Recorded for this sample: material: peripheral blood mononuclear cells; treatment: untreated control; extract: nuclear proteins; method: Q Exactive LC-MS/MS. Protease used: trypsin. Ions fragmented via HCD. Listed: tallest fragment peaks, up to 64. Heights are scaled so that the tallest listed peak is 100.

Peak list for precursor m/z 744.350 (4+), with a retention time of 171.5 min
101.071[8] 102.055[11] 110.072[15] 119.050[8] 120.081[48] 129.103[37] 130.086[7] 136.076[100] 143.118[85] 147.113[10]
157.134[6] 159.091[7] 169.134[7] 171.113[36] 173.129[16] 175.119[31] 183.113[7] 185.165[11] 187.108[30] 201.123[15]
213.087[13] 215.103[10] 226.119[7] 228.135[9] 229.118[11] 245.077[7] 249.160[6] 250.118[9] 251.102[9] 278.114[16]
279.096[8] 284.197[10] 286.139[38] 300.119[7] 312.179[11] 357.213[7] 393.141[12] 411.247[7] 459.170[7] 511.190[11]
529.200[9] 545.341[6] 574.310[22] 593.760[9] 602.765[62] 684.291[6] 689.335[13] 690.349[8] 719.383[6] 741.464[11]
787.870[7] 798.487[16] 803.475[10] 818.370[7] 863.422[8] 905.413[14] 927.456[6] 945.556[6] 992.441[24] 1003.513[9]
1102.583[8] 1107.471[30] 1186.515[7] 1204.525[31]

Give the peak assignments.
- y1, 175.12
- y2, 312.18
- y3, 411.25
- y4, 574.31
- y5, 689.34
- y6, 818.37
- y7, 905.41
- y8, 992.44
- y9, 1107.47
- y10, 1204.53
- y10++, 602.77
- y11++, 684.29
- b2, 171.11
- b3, 286.14
- b9, 1003.51
- b10, 1102.58
- y10-H2O, 1186.52
- y10-H2O++, 593.76
- a2, 143.12
- internal DV-CO, 187.11
- internal LD-CO, 201.12
- internal PN[+0.9840], 213.09
- internal DV, 215.10
- internal IN, 228.14
- internal LD, 229.12
- internal ED, 245.08
- internal NY-CO, 250.12
- internal YD-CO, 251.10
- internal NY, 278.11
- internal YD, 279.10
- internal PN[+0.9840]S, 300.12
- internal NYD, 393.14
- internal DVED, 459.17
- immonium E, 102.06
- immonium H, 110.07
- immonium F, 120.08
- immonium Y, 136.08

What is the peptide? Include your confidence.
  GLDVEDVKFVINYDYPN[+0.9840]SSEDYVHR | 99%